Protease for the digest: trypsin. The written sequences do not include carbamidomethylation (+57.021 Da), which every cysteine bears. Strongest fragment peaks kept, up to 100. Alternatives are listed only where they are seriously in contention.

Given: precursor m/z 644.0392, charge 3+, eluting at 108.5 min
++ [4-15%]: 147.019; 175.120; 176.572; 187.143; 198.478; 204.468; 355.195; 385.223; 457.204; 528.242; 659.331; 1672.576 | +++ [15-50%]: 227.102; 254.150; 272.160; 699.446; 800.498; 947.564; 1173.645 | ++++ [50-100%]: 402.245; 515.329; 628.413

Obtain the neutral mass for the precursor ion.
M = (m/z − 1.00728) × 3 = 1929.096 Da.

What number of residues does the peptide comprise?
19 amino acid residues.

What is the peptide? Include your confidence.
ASLLTLSAPEFTALIGGLR
Probability: 0.99
Alternatives: none found

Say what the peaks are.
402.245 → y4+
515.329 → y5+
628.413 → y6+
699.446 → y7+
800.498 → y8+
254.150 → b3-H2O+
227.102 → int. PE
272.160 → b3+
947.564 → y9+
175.120 → y1+
385.223 → y4-NH3+

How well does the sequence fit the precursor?
The mass error is +1.2 ppm, as the calculated m/z is 644.0384.

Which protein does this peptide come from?
Catalase-peroxidase (katG, A0A8S8ZXI8), residues 578 to 596.

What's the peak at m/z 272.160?
That peak, m/z 272.160, is b3+: the first 3 residues (ASL), charge 1+.

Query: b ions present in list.
b3.